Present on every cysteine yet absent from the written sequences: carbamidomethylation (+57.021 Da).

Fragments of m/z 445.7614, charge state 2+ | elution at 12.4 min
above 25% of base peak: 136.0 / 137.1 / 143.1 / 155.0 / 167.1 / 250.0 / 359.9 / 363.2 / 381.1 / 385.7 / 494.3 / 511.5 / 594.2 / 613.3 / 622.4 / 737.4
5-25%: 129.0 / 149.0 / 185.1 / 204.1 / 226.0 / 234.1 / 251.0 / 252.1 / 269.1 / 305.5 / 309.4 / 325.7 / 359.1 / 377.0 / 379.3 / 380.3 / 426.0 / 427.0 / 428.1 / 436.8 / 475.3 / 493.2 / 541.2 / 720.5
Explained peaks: 155.0 = y1, 269.1 = y2, 381.1 = b3, 494.3 = b4, 622.4 = b5, 137.1 = y1-H2O, 252.1 = y2-NH3, 493.2 = y4-NH3, 436.8 = prec-H2O^2
Candidates:
- R[Label:13C(6)15N(4)]VDIQNK[Label:13C(6)15N(2)], probability 0.99
Modifications: a heavy SILAC label on R1 and a heavy SILAC label on K7
Elemental formula: C24[13C]12H65N7[15N]6O12
Precursor error: -2.0 ppm
Intensity explained: 34%
Cleavages seen: 4 of 6
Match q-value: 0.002
Measured neutral mass: 889.508 Da

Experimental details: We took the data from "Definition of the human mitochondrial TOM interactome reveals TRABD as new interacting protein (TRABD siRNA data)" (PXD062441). Material from Homo sapiens was analysed. Sample details: strain: HEK293 Flp-In T-REx; material: whole cell lysate; medium: SILAC DMEM high glucose with 10% dialyzed FBS; time: 72 h after siRNA transfection; silac mix: TRABD siRNA versus non-targeting siRNA. The proteins had been digested by trypsin. Tandem mass spectra were obtained on Orbitrap Ascend by means of HCD fragmentation. Fragment masses are of low resolution, good to about 0.5 m/z.